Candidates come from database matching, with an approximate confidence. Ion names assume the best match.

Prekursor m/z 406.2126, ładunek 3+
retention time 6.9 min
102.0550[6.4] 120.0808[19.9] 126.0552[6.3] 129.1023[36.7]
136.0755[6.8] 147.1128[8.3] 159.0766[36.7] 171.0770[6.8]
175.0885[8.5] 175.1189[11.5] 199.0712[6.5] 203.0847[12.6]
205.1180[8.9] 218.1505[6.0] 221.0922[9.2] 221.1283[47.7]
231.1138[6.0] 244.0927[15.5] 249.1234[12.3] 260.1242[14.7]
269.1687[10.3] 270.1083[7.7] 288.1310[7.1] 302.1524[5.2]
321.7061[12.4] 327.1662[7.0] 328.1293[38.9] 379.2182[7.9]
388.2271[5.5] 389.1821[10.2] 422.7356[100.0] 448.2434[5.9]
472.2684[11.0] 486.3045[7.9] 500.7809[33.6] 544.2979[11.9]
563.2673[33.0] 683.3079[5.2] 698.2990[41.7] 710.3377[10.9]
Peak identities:
175.1189 → y1
486.3045 → y4
321.7061 → y5++
379.2182 → y6++
422.7356 → y7++
472.2684 → y8++
500.7809 → y9++
544.2979 → y10++
199.0712 → b2-H2O
102.0550 → a1
Match: ESGVSDRPLTR
Estimated probability: 0.90
Chemical formula: C49H85N17O19; Mass error: -3.9 ppm; Matched intensity: 32%; Cleavages seen: 8 of 10; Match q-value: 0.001; Stretches of unproven order: P8-T10

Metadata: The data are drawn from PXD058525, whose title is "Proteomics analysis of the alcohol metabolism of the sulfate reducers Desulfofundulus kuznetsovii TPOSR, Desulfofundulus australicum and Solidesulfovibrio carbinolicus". Protein digestion was performed with trypsin. Instrument used: Orbitrap Exploris 480. Fragmentation used: HCD.